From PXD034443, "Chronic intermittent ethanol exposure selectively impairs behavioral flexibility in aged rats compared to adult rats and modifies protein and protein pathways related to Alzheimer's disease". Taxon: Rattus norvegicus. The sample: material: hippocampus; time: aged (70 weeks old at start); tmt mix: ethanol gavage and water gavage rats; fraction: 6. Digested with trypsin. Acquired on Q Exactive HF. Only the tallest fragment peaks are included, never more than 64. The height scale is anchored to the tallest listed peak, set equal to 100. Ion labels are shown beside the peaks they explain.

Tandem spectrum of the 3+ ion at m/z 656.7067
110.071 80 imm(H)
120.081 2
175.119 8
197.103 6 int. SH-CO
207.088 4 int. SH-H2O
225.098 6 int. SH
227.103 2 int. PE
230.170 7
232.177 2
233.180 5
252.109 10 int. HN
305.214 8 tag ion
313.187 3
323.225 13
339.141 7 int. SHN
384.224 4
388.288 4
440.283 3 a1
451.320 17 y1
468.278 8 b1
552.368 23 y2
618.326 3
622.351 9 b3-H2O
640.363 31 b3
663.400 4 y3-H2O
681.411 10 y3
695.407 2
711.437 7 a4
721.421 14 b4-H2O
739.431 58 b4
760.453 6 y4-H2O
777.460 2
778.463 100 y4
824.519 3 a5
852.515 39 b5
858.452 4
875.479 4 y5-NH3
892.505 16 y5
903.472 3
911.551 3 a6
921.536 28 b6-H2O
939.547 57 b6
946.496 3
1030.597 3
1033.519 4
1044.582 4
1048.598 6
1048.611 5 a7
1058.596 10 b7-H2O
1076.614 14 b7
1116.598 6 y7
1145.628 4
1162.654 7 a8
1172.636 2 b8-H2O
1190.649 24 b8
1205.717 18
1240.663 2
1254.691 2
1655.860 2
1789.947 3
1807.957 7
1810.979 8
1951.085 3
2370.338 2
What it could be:
  (tmtpro)-YATVISHNPETK(tmtpro) | 0.99
Modifications: a TMTpro tag on the N-terminus and a TMTpro tag on K12
Molecular formula: C76[13C]14H144N18[15N]4O26
Precursor error: +0.5 ppm
Matched intensity: 83%
Backbone bonds with an ion: 10 of 11
Measured neutral mass: 1967.098 Da
Peptide ends: one end was not made by the enzyme
Order taken from the database: A2-T3